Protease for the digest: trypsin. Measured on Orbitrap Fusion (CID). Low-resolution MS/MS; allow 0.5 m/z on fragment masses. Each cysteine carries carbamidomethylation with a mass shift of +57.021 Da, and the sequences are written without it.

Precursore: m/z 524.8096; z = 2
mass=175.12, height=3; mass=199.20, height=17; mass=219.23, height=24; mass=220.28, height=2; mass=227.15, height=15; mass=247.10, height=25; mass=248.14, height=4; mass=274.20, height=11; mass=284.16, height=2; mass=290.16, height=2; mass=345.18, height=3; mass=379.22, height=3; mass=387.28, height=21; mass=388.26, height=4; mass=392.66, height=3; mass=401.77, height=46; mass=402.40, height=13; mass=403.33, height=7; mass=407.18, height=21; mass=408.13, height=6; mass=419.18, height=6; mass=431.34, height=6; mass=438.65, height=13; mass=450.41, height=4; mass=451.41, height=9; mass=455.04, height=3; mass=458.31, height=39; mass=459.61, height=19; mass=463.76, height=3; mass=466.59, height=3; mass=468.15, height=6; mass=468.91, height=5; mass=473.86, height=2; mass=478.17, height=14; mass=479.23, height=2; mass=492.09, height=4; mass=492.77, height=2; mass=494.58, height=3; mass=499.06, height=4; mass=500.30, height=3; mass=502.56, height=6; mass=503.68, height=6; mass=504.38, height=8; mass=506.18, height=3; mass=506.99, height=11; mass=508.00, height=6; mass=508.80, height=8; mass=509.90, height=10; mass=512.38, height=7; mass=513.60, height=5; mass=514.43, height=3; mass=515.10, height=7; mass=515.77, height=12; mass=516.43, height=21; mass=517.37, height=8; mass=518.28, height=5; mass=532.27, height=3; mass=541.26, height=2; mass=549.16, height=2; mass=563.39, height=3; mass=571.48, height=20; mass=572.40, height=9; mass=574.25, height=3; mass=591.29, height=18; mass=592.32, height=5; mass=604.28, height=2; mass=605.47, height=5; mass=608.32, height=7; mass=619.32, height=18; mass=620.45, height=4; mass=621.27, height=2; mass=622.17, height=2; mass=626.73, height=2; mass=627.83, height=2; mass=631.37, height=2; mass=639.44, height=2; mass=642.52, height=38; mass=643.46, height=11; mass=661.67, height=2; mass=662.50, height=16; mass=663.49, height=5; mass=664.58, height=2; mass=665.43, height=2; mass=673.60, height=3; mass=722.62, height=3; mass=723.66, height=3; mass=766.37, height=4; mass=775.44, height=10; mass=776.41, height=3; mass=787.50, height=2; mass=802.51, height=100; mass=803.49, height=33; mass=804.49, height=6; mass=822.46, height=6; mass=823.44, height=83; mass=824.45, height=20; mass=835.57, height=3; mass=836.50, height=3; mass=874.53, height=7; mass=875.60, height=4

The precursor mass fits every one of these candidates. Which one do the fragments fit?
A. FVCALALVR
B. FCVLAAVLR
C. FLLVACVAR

Candidate A: FVCALALVR.

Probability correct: 0.99
Peaks accounted for:
y1	175.12
a2	219.23
b2	247.10
y2	274.20
a3	379.22
y3	387.28
y3 isotope	388.26
y7++	401.77
b3	407.18
b3 isotope	408.13
y8++	451.41
y4	458.31
b4	478.17
b4 isotope	479.23
p-H2O++	515.77
y5	571.48
y5 isotope	572.40
b5	591.29
b5 isotope	592.32
y6	642.52
y6 isotope	643.46
b7	775.44
b7 isotope	776.41
y7	802.51
y7 isotope	803.49
b8	874.53
b8 isotope	875.60